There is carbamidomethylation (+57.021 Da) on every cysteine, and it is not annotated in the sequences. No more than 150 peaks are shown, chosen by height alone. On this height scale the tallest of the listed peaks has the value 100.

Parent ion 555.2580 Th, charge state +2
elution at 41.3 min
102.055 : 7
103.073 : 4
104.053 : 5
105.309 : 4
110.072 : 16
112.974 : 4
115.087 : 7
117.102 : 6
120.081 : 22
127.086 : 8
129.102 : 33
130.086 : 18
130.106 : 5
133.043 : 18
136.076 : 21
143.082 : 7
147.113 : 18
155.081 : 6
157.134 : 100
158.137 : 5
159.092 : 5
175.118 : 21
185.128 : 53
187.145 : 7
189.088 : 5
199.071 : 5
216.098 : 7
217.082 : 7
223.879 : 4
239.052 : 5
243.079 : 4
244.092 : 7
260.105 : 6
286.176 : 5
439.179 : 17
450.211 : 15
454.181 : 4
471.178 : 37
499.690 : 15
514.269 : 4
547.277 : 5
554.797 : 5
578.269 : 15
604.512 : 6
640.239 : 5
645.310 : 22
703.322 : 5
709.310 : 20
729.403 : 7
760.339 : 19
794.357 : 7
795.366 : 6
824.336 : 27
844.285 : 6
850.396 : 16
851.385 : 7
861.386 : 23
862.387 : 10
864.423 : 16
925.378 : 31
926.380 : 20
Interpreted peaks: 175.118 (y1 +R); 450.211 (y3 +QM(ox)); 578.269 (y4 +Q); 709.310 (y5 +M); 824.336 (y6 +D); 925.378 (y7 +T); 185.128 (b2 +AL); 286.176 (b3 +T); 514.269 (y4-CH4SO); 645.310 (y5-CH4SO); 760.339 (y6-CH4SO); 861.386 (y7-CH4SO); 157.134 (a2); 104.053 (immonium M); 158.137 (a2 13C); 862.387 (y7-CH4SO 13C); 926.380 (y7 13C)
Peptide: ALTDMQQM(ox)R (99%)
Molecular formula: C43H76N14O16S2 | Theoretical neutral mass: 1108.5005 Da | Error: +0.8 ppm | Measured neutral mass: 1108.501 Da | Residues the ladder does not order: A1-L2, Q7-M8

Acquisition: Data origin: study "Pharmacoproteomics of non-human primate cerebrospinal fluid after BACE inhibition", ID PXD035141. The sample was prepared from Macaca mulatta. The sample: material: cerebrospinal fluid. Proteolysis was carried out with trypsin. Spectra from Q Exactive, fragmentation method HCD.